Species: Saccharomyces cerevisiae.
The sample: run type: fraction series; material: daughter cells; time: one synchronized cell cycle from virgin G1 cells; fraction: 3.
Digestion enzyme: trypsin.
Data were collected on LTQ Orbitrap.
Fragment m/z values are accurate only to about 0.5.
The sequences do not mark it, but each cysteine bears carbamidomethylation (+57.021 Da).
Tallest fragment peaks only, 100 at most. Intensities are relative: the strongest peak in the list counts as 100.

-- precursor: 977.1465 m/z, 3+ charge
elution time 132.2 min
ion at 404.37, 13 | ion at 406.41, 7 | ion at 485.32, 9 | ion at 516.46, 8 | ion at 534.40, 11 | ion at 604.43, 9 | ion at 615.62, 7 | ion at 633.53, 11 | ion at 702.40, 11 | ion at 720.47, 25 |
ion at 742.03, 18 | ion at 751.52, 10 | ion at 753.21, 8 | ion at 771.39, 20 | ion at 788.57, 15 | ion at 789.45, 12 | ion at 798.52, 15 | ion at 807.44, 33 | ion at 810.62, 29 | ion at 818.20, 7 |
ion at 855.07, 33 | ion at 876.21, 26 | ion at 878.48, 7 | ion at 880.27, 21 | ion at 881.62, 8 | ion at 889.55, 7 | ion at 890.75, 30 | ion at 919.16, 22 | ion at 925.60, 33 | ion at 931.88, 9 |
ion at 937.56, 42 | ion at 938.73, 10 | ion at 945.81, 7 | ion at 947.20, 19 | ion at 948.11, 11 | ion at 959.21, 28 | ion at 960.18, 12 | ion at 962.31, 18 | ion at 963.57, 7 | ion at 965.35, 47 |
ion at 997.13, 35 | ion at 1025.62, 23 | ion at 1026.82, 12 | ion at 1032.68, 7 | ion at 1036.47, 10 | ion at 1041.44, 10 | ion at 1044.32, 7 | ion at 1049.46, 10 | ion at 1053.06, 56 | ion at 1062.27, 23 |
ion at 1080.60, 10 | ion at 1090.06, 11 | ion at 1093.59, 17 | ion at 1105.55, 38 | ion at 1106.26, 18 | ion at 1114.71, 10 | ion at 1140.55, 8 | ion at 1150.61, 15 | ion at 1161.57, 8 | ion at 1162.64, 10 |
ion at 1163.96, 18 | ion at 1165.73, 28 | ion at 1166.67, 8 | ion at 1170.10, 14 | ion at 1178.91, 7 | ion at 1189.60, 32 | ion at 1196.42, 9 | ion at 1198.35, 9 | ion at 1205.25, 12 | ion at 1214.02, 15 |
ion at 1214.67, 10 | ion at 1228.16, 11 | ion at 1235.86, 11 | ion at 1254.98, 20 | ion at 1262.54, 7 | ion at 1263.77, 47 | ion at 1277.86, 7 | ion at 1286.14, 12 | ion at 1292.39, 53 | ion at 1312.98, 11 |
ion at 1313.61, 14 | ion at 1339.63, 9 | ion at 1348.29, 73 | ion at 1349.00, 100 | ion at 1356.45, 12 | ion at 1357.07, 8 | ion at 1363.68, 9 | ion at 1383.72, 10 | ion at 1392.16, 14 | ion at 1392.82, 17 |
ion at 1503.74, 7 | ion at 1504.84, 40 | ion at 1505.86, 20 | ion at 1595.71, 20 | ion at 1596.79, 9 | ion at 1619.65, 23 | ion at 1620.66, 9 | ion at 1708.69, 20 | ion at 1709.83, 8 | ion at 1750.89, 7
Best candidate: SGSTAVAQFISDIENVMVDSASSVQTSAK (99%)
Modifications: none
Formula: C122H201N33O48S
Calculated mass: 2928.4022 Da
Precursor mass error: +5.3 ppm
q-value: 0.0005
Species: Saccharomyces cerevisiae
Observed mass: 2928.418 Da
Assigned peaks:
406.41 y4
534.40 y5
633.53 y6
720.47 y7
807.44 y8
878.48 y9
965.35 y10
1080.60 y11
1041.44 y20++
1114.71 y21++
1178.91 y22++
1214.02 y23++
1263.77 y24++
962.31 b10
1049.46 b11
1619.65 b16
810.62 b16++
1750.89 b17
876.21 b17++
925.60 b18++
1105.55 b22++
1262.54 b25++
1312.98 b26++
1356.45 b27++
1392.16 b28++
1161.57 y12-H2O
753.21 y15-H2O++
1503.74 b15-NH3
1053.06 b21-H2O++
1189.60 b24-H2O++
404.37 y8++ or b5
702.40 b8 or y7-H2O
1620.66 b16 isotope